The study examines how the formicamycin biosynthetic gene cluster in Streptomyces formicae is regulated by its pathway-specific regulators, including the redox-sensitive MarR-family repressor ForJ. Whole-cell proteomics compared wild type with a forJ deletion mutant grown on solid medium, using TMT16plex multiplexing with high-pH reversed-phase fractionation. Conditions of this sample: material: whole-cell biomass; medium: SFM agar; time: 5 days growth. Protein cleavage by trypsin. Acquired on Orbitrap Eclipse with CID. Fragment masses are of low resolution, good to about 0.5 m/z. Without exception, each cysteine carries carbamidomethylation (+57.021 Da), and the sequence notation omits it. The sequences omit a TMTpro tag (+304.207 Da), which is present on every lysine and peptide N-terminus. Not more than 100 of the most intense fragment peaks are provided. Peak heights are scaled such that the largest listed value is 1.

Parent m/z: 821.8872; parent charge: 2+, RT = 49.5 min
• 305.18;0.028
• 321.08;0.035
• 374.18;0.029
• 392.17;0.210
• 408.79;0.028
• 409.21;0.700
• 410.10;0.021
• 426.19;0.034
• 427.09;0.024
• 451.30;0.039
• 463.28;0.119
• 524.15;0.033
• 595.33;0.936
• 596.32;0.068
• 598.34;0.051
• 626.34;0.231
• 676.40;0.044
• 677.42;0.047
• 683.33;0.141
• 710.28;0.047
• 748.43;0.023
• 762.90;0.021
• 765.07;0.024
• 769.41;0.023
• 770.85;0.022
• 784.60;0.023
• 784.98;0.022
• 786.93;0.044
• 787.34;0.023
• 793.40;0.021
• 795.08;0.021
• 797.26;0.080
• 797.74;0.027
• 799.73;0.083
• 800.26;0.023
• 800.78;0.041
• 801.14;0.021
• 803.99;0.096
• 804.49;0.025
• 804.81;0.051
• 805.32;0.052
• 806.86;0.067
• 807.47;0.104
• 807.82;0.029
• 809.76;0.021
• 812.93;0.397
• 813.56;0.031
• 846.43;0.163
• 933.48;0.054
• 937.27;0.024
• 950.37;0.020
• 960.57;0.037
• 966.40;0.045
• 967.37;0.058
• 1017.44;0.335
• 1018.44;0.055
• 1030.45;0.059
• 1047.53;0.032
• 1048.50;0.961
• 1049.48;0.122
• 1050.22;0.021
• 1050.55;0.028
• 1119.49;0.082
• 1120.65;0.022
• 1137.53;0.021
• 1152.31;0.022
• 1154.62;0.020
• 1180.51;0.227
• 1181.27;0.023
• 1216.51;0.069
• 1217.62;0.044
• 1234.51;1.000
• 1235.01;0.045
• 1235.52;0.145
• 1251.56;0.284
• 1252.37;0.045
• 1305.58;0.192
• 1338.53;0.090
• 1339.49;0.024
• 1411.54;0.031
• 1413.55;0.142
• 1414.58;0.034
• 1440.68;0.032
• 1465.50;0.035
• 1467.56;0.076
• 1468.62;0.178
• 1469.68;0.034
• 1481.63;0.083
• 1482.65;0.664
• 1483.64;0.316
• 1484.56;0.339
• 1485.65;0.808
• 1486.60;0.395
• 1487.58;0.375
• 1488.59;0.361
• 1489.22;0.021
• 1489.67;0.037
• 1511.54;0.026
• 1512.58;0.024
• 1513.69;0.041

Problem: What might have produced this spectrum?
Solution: SAYGYSDADAYR - near certain, 99%

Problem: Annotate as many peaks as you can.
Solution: 409.21: y3, 524.15: y4, 595.33: y5, 710.28: y6, 797.26: y7, 1017.44: y9, 1180.51: y10, 1251.56: y11, 463.28: b2, 626.34: b3, 683.33: b4, 846.43: b5, 933.48: b6, 1048.50: b7, 1119.49: b8, 1234.51: b9, 1305.58: b10, 1468.62: b11, 1030.45: b7-H2O, 1216.51: b9-H2O, 598.34: a3, 1440.68: a11, 392.17: b1 or y3-NH3, 812.93: prec-H2O++, 410.10: y3 isotope, 596.32: y5 isotope, 1018.44: y9 isotope, 1049.48: b7 isotope, 1120.65: b8 isotope, 1217.62: b9-H2O isotope, 1252.37: y11 isotope, 1469.68: b11 isotope

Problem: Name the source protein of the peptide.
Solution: Chitinase (KY5_6899, A0A291QK63), residues 258 to 269.

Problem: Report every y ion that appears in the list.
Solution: y3, y4, y5, y6, y7, y9, y10 and y11.

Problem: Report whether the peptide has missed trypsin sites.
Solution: None were missed.